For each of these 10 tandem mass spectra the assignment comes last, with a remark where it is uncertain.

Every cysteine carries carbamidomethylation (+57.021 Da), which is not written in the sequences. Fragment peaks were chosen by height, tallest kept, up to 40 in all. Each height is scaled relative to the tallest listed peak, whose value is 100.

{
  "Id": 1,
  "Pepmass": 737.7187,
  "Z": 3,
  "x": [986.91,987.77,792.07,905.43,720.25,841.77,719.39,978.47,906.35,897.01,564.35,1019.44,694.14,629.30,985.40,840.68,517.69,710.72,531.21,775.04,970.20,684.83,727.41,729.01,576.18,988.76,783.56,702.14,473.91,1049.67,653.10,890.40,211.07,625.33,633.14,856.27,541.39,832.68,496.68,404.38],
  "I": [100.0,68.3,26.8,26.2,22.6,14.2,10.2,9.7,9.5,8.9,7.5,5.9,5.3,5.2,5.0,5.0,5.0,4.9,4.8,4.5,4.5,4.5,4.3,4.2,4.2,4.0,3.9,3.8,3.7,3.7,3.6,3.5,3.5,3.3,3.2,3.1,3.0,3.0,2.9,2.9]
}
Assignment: (+26.02)-VLYQVEGFVDKNNDLLYR (0.80)
Fragment ions:
531.21 b9 2+
564.35 y4
625.33 y10 2+
629.30 b5
727.41 y12 2+
792.07 y13 2+
841.77 y14 2+
890.40 y7-NH3
905.43 y15 2+
978.47 y16-NH3 2+ or y16-H2O 2+
986.91 y16 2+

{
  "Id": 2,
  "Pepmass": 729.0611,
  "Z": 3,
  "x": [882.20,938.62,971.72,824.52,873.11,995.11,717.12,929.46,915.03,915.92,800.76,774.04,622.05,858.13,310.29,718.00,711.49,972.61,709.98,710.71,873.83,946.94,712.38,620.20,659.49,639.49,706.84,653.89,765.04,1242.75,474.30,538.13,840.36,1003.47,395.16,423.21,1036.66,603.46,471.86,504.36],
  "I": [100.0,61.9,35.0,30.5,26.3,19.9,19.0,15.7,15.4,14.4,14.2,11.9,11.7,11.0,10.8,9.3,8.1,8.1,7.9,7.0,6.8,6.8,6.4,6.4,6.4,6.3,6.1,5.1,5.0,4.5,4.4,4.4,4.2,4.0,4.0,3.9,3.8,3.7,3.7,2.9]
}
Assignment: (+26.02)-LGLLDTQTSQVLTAVDKDNK (0.85)
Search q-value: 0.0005 | Order not shown by the fragments: L1-G2, S9-V11, L12-D16, K17-K20
Fragment ions:
310.29 b3
423.21 b4
504.36 y4
538.13 b5
659.49 y12 2+
709.98 y13 2+
765.04 y14-H2O 2+
774.04 y14 2+
824.52 y15 2+
873.11 y16-H2O 2+
882.20 y16 2+
929.46 y17-H2O 2+
938.62 y17 2+
995.11 y18 2+
1003.47 y9

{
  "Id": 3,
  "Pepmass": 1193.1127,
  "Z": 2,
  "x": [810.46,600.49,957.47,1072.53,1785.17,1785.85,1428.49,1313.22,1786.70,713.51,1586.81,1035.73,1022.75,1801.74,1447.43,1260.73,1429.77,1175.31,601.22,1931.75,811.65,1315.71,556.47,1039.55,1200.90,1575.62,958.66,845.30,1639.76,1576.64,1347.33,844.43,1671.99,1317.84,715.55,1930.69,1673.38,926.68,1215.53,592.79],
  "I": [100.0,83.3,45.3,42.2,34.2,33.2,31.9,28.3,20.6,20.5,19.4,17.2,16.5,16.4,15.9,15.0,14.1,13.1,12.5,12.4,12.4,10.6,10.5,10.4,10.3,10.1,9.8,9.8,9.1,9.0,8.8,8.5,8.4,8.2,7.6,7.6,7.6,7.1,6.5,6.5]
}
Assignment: LLDIESQEELE(+14.02)DFPLPTVQR (0.85)
Order not shown by the fragments: L1-D3, S6-Q7, E8-L10, P16-R20
Fragment ions:
556.47 a5
600.49 y5
713.51 y6
810.46 y7
811.65 y7 iso1
957.47 y8
958.66 y8 iso1
1022.75 y17 2+
1039.55 b9-H2O
1072.53 y9
1215.53 y10
1428.49 b12
1575.62 b13
1576.64 b13 iso1
1586.81 y13
1785.85 b15
1786.70 b15 iso1
1801.74 y15
1930.69 y16

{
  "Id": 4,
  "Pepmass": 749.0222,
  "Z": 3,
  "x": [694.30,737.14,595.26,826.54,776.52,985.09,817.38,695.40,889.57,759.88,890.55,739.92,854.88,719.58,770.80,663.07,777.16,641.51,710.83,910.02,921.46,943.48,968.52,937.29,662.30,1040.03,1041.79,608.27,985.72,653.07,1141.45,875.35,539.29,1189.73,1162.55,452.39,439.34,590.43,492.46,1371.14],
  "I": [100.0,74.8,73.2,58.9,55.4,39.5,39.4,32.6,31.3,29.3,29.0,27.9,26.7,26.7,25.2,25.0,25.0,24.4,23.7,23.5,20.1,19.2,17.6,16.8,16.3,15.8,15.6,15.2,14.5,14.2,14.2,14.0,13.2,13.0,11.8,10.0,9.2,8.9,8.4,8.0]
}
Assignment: YLTEHPDPNNE(+14.02)NIVGYNNK (0.30)
Fragment ions:
595.26 y5
663.07 b11 2+
694.30 y6
710.83 b12-H2O 2+
776.52 b13 2+
817.38 b14-H2O 2+ or b14-NH3 2+
854.88 b15 2+
921.46 y8
985.09 y17 2+
1041.79 y18 2+

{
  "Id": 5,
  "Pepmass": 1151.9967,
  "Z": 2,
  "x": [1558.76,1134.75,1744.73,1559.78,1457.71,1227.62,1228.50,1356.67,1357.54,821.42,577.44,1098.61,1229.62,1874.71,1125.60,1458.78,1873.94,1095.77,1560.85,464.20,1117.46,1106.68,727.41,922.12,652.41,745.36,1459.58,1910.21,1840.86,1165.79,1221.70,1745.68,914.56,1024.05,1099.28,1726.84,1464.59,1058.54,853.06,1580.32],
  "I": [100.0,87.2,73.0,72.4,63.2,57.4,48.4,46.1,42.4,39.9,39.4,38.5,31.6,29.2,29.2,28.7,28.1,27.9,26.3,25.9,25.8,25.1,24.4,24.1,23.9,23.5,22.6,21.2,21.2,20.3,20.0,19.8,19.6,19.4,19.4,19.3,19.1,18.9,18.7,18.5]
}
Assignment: NSVEEWTTEDW(+3.99)TEDLSETK (0.90)
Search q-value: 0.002 | Order not shown by the fragments: N1-E4, D10-T12, E13-D14, S16-K19
Fragment ions:
464.20 y4
577.44 y5
727.41 b6-H2O
745.36 b6
821.42 y7
1058.54 b9-H2O
1227.62 y10
1228.50 y10 iso1
1356.67 y11
1357.54 y11 iso1
1457.71 y12
1458.78 y12 iso1
1464.59 b12-H2O
1558.76 y13
1559.78 y13 iso1
1726.84 b14 or y14-H2O
1744.73 y14
1745.68 y14 iso1
1873.94 y15

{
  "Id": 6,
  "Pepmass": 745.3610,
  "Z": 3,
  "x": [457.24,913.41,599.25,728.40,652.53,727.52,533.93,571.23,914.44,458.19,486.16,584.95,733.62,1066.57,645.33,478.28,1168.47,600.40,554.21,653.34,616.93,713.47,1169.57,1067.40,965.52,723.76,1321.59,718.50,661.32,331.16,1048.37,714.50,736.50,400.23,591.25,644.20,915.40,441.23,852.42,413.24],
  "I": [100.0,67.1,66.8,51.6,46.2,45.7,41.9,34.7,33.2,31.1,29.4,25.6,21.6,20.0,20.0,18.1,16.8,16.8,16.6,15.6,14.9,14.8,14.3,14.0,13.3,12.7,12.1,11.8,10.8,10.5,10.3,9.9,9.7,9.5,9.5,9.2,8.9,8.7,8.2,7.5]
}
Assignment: no confident match

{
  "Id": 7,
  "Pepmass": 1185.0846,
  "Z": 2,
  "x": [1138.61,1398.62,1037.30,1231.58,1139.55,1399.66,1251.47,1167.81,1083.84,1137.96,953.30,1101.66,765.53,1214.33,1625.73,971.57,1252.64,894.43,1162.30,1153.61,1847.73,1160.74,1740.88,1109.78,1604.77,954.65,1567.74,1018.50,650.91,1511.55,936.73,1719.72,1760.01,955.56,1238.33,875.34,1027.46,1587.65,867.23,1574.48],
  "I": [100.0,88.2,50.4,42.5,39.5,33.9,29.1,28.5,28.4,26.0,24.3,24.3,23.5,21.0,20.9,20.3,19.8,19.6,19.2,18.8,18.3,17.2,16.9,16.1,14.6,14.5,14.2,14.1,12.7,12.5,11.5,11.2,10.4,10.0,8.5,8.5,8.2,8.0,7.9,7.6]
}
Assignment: SVNESLNNLFITE(+14.02)EDYQALR (0.35)
Fragment ions:
765.53 y6
894.43 y7
953.30 b9-H2O
971.57 b9
1037.30 y8
1138.61 y9
1139.55 y9 iso1
1231.58 b11
1251.47 y10
1252.64 y10 iso1
1398.62 y11
1399.66 y11 iso1
1511.55 y12
1587.65 b14-NH3
1604.77 b14
1625.73 y13
1719.72 b15

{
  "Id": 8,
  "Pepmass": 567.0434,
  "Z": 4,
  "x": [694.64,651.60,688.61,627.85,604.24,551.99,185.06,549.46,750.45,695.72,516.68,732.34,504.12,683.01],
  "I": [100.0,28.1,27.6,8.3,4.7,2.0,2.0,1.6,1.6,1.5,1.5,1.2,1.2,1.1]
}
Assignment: ALEAANGELEVKIRDW(+31.99)YQK (0.25)
Fragment ions:
185.06 b2
627.85 y15 3+
651.60 y16 3+
688.61 y17-H2O 3+
694.64 y17 3+

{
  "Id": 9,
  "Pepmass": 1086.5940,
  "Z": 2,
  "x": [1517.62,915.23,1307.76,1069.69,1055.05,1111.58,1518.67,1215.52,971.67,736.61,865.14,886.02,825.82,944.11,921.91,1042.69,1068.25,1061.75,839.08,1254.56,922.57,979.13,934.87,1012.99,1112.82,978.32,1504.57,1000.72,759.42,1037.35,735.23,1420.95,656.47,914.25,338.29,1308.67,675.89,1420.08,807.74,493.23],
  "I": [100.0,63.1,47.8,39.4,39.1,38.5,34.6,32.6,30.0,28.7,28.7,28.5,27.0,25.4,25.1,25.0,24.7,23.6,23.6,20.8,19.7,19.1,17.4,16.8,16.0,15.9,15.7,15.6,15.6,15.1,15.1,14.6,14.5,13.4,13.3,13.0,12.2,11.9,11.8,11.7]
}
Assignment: SELPLDPLPVPTEE(+14.02)GNPLLK (0.20); alternatively SELPLDPLPVPTE(+14.02)EGNPLLK (0.20)
Fragment ions for the first candidate:
759.42 y14 2+
921.91 y17 2+
1061.75 b10
1111.58 y10
1307.76 y12
1308.67 y12 iso1
1420.95 y13
1517.62 y14
1518.67 y14 iso1

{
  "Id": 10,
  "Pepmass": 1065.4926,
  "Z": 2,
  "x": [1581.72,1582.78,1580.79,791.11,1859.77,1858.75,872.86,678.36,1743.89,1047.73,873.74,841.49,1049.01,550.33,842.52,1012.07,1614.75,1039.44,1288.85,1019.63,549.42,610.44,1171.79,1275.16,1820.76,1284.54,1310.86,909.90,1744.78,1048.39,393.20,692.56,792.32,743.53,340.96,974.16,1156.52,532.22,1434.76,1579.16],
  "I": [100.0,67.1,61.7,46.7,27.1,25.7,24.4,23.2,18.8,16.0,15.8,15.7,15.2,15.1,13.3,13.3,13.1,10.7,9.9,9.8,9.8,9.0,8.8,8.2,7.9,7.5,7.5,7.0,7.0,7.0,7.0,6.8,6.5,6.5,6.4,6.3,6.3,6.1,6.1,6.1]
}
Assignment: GSQLYPAQ(+0.98)QTDVYYQDPR (0.70); alternatively GSQ(+0.98)LYPAQQTDVYYQDPR (0.05); alternatively GSQLYPAQQ(+0.98)TDVYYQDPR (0.05)
Fragment ions for the first candidate:
532.22 b5-NH3
549.42 b5
678.36 y5
791.11 y13 2+
841.49 y6
872.86 y14 2+
1156.52 y9
1284.54 y10
1434.76 b13-H2O
1581.72 y13
1582.78 y13 iso1
1743.89 b15
1858.75 b16
1859.77 b16 iso1

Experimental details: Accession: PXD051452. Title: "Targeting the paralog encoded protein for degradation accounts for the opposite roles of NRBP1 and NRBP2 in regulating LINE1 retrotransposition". organism=Homo sapiens. The study asks how the paralogous pseudokinases NRBP1 and NRBP2 regulate LINE1 retrotransposition. Endogenous NRBP1/2 was immunoprecipitated from MCF-7 cells with an antibody recognising both proteins and compared with a normal rabbit IgG control, in three replicates, to define the interactome. Digestion: trypsin. Fragment masses are of low resolution, good to about 0.5 m/z.